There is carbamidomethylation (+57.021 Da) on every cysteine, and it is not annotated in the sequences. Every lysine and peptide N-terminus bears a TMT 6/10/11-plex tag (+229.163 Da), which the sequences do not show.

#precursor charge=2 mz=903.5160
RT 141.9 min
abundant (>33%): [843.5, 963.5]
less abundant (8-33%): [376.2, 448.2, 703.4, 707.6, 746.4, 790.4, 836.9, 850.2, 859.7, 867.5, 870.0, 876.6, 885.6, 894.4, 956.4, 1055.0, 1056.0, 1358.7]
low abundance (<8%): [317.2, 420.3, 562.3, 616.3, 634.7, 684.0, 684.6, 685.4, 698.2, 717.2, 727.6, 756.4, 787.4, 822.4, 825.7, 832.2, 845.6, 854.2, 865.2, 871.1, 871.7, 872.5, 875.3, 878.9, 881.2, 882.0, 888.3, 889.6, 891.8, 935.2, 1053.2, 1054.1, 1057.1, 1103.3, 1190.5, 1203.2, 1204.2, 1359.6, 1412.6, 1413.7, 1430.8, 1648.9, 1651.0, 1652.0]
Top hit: SMPASFLPPSSVK, 99%
Mods: only the fixed ones | Chemical formula: C77[13C]8H138N16[15N]2O22S | Theoretical neutral mass: 1805.0163 Da | Precursor error: +0.6 ppm | Intensity explained: 46% | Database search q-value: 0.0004 | Organism: Homo sapiens | Neutral mass: 1805.017 Da
Annotated peaks:
843.5	y6
963.5	b7
1358.7	y11
703.4	b5
448.2	b2
894.4	precursor-18^2
746.4	y5
956.4	y7
376.2	y1
616.3	b4
822.4	a6
1359.6	y11 13C
1412.6	b12-18
420.3	a2
562.3	y3
1413.7	b12-18 13C
317.2	b1
1430.8	b12

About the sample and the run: Material from Homo sapiens was analysed. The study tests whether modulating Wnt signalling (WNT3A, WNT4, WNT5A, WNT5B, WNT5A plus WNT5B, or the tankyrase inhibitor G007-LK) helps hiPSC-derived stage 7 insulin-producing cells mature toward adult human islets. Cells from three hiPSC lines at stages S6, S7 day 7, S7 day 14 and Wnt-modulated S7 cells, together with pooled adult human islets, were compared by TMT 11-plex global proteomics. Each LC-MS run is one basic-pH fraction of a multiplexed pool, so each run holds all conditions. Cells and islets lysed, FASP digestion, TMT 11-plex labelling, offline basic pH reversed-phase fractionation into 12 fractions; nanoLC (Accucore C18, 2.5 h gradient) on Orbitrap Fusion with multi-notch SPS-MS3 quantification. The protein sample was treated with trypsin for digestion. Spectra were recorded on Orbitrap Fusion using CID fragmentation. Fragment tolerance: 0.5 m/z.